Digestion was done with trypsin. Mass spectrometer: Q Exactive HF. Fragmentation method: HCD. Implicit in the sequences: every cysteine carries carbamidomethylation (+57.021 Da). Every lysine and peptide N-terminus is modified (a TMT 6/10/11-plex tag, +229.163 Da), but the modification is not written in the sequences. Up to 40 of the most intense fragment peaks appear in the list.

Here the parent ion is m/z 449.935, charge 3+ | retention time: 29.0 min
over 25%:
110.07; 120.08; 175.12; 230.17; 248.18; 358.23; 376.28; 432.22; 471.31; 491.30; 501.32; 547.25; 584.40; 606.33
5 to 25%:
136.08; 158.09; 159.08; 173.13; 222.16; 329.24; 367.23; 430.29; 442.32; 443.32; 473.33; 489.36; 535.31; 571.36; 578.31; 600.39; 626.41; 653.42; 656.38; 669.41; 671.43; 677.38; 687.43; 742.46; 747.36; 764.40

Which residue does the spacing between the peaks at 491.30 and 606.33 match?
Taking the difference yields 115.03, in agreement with aspartate (D), residue mass 115.03.

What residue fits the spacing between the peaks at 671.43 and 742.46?
Gap 71.03: alanine (A), residue mass 71.04.

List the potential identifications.
QILSADDK
Estimated confidence: 0.99

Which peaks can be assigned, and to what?
- int. SA, 159.08
- tag ion, 230.17
- b1, 358.23
- y1, 376.28
- a2, 443.32
- b2, 471.31
- y2, 491.30
- b3, 584.40
- y3, 606.33
- b4-H2O, 653.42
- b4, 671.43
- b5, 742.46
- y5, 764.40

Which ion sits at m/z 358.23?
Ion: b1. m/z: 358.23. Corresponds to the first residue (Q), charge 1+.

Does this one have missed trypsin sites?
None were missed.